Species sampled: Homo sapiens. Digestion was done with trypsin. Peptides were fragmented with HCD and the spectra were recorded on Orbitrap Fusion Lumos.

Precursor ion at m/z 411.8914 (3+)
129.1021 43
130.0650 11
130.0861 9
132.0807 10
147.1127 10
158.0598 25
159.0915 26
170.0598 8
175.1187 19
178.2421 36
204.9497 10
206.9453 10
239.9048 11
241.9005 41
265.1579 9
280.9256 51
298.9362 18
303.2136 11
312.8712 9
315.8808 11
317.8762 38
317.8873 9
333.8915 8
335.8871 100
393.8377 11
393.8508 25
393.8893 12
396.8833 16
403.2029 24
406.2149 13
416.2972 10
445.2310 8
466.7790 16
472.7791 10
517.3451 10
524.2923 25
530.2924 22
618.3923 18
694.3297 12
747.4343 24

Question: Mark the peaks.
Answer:
Imm-W	159.09
y9²⁺	524.29
y6	747.43
y1	175.12
y5	618.39
y8²⁺	466.78
parent-NH3³⁺	406.21
y2	303.21
y3	416.30
y4	517.35
int ETTI	445.23

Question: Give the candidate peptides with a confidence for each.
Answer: WDGKETTIKR
Match probability: 99%